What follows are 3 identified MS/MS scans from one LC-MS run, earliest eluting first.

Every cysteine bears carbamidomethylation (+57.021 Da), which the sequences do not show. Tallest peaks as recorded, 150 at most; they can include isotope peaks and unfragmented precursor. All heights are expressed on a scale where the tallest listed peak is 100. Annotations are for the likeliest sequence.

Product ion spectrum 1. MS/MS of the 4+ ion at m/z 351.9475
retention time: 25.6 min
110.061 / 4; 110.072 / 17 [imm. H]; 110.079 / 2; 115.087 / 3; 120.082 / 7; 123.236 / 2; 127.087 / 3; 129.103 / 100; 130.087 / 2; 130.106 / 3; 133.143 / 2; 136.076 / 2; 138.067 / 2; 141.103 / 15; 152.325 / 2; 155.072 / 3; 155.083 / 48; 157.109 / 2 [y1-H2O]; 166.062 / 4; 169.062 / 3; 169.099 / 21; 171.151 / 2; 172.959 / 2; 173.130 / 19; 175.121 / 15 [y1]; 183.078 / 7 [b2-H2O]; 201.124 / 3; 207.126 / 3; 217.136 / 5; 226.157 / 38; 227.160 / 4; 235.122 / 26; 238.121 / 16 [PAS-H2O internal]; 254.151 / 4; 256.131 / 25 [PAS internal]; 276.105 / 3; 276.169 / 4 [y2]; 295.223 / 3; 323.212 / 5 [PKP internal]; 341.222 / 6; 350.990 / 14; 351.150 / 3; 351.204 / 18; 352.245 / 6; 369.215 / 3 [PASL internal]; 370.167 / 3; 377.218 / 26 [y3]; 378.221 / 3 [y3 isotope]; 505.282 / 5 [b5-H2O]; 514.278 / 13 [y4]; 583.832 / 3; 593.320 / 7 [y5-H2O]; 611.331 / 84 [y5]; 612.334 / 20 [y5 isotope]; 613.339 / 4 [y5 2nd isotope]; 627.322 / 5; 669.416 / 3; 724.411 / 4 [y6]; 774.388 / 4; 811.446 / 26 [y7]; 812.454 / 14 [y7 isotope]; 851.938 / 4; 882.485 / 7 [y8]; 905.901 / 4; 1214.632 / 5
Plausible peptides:
* EAPKPASLPHTTR - 0.99
Monoisotopic mass: 1403.7521 Da
Observed mass: 1403.761 Da

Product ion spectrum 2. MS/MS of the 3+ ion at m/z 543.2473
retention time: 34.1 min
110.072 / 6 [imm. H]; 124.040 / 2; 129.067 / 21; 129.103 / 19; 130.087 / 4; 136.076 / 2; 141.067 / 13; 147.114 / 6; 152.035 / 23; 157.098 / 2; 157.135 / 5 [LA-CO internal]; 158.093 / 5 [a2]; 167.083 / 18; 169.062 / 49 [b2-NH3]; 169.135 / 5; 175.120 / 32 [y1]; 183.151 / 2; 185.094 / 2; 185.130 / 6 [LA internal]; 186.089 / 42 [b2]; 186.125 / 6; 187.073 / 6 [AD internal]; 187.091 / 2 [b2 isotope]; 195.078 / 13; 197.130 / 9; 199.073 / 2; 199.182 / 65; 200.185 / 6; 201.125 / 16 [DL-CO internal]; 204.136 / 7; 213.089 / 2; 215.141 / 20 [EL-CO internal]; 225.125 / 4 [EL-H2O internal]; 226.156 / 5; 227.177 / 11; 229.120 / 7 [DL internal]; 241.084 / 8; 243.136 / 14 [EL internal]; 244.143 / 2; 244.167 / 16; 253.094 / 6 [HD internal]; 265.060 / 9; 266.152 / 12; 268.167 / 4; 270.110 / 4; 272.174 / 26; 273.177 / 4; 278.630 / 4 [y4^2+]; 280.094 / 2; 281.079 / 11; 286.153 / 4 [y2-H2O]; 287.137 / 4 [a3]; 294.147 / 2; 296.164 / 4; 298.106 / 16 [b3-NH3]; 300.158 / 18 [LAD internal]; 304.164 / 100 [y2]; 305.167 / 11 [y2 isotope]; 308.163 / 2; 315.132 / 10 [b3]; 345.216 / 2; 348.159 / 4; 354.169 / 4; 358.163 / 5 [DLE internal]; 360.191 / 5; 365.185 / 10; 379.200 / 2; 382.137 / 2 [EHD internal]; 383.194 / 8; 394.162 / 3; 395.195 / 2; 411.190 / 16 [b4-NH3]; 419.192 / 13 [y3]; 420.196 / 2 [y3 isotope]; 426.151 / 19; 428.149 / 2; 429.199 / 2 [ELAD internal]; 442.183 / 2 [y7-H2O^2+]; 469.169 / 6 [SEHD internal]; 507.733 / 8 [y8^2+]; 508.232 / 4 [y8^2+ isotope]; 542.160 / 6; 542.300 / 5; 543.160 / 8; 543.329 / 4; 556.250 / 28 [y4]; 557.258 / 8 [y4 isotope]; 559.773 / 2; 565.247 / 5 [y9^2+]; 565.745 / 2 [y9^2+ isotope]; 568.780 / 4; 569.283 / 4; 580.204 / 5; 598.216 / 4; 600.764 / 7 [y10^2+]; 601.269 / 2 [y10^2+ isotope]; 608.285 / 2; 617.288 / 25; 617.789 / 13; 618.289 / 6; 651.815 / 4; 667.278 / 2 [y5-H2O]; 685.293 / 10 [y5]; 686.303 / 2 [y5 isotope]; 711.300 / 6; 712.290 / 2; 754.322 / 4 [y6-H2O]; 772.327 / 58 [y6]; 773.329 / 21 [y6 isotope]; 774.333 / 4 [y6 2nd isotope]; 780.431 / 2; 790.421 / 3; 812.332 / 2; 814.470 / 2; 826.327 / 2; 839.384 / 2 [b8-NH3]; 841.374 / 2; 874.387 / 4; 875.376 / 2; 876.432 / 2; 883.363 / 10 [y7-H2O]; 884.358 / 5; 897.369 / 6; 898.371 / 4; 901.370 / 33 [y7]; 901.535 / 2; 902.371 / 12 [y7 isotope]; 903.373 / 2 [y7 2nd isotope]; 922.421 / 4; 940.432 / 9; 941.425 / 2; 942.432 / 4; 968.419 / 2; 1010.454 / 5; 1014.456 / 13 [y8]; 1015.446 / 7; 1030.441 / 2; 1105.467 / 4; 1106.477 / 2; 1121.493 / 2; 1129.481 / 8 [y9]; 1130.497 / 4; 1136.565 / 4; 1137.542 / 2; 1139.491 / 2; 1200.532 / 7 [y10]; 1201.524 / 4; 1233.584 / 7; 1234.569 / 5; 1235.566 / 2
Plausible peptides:
* GQELADLESEHDER - 0.99
Monoisotopic mass: 1626.7122 Da
Observed mass: 1626.720 Da

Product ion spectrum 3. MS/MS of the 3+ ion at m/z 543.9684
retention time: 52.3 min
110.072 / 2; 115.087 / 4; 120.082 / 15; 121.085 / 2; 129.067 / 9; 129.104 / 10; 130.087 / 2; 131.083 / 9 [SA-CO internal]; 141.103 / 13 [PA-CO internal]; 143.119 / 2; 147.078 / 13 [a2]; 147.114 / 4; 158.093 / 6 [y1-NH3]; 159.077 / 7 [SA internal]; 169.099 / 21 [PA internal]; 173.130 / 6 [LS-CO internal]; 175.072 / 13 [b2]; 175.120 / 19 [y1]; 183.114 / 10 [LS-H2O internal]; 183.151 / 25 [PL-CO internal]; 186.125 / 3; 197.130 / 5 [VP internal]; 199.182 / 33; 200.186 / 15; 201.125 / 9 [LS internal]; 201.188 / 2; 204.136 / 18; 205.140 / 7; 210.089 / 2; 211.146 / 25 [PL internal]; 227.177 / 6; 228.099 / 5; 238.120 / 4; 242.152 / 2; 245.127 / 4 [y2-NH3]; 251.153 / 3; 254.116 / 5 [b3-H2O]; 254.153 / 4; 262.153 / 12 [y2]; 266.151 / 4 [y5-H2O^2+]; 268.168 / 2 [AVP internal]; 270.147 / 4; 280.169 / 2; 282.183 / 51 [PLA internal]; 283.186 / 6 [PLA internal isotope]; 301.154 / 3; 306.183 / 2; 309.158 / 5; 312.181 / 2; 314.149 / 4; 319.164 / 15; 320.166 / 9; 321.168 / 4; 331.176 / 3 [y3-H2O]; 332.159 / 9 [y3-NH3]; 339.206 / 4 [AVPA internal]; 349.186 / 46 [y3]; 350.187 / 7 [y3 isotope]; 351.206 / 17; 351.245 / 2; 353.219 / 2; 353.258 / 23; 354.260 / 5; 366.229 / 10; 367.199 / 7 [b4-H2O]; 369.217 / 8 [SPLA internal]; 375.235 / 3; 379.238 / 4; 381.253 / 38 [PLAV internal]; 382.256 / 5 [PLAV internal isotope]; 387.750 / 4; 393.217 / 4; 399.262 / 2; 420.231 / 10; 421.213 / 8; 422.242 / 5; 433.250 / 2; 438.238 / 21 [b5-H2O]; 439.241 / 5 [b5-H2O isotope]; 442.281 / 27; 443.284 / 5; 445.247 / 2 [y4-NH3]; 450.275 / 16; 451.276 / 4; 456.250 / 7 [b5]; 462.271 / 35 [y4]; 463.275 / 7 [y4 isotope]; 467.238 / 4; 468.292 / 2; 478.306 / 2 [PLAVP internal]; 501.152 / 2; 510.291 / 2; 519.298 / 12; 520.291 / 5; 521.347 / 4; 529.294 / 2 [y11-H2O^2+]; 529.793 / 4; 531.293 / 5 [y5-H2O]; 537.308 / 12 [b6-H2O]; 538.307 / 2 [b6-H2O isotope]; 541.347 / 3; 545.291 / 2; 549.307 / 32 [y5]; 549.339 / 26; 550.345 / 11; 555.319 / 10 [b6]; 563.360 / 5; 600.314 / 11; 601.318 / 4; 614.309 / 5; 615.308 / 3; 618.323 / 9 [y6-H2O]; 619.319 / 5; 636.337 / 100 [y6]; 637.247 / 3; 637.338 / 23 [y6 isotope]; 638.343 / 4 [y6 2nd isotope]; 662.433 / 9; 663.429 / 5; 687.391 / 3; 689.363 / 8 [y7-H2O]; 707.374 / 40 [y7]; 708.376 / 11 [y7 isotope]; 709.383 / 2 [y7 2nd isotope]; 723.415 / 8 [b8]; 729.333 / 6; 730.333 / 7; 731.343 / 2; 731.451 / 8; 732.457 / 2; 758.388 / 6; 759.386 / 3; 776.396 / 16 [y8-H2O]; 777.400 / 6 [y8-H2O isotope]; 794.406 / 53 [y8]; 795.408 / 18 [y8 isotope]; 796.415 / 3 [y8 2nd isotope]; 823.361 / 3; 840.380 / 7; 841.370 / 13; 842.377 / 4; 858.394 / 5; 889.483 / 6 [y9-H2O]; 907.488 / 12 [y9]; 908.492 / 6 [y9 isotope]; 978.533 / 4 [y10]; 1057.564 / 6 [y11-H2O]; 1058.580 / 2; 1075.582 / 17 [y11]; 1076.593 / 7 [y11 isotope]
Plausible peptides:
* SSPLAVPALSASSLSSR - 0.99
Monoisotopic mass: 1628.8733 Da
Observed mass: 1628.883 Da

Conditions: Species sampled: Homo sapiens. Tandem mass spectra were obtained by HCD.